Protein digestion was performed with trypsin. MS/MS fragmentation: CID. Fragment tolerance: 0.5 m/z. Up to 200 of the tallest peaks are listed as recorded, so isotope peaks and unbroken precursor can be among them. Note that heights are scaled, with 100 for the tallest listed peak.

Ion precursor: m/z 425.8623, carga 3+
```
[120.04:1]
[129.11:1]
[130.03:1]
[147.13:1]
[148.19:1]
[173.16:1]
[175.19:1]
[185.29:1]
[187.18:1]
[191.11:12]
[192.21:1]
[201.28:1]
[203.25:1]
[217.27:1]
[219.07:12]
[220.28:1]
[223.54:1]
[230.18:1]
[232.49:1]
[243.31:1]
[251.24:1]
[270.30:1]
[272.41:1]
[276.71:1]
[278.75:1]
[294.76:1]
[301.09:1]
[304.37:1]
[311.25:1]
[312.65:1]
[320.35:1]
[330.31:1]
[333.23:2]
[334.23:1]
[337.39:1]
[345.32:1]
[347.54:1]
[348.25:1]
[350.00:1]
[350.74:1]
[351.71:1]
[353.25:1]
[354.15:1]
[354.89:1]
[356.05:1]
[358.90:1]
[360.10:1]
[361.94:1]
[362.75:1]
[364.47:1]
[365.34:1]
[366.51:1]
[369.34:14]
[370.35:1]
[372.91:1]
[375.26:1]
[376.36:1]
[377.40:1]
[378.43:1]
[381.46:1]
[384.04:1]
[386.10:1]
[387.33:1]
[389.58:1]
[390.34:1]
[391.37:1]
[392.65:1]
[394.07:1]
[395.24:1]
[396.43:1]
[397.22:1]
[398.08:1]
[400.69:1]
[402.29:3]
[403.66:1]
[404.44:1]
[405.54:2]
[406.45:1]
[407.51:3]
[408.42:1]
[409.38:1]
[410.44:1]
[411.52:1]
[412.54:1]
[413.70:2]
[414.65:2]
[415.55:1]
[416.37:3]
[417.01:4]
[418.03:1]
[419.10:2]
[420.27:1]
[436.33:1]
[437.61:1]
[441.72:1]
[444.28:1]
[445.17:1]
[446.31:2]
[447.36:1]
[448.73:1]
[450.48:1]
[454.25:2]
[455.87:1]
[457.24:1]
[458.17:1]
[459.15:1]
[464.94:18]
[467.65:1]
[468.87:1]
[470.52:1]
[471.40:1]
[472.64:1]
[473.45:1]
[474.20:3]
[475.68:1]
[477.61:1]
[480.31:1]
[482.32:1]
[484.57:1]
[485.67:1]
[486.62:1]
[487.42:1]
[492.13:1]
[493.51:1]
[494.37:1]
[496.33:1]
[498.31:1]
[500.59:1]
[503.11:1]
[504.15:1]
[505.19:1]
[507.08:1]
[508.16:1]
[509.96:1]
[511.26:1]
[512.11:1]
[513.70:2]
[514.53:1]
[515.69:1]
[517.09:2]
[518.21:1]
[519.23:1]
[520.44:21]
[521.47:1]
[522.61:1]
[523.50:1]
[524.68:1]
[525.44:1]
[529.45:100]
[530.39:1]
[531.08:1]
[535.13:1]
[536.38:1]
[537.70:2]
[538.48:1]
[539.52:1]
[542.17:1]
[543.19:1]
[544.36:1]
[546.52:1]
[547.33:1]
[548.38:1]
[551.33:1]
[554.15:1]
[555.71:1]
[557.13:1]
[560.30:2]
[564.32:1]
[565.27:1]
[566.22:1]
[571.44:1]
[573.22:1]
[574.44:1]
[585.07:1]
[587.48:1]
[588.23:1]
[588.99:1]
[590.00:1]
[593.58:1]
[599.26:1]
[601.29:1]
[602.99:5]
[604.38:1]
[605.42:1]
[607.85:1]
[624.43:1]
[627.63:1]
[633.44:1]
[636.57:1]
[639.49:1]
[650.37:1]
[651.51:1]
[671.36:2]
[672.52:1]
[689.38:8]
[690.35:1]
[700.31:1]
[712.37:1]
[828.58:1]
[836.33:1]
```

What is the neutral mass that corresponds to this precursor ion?
The neutral mass is 1274.565 Da, from (m/z − 1.00728) × 3.

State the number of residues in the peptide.
A total of 11 residues.

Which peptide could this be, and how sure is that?
1. AFEGYHSDPPR: 99%

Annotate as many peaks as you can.
191.11 (a2); 219.07 (b2); 369.34 (y3); 370.35 (y3 13C); 402.29 (y10+++); 454.25 (b8++); 464.94 (y8++); 520.44 (y9-H2O++); 529.45 (y9++); 602.99 (y10++)

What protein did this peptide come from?
procollagen-lysine 5-dioxygenase (CGI_10025850, K1Q4W6), residues 629 to 639; number of other genes with the same peptide: 6.

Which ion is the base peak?
The peak at m/z 529.45 is assigned to y9++, which represents the last 9 residues (EGYHSDPPR), charge 2+.

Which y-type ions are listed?
y3, y8, y9 and y10.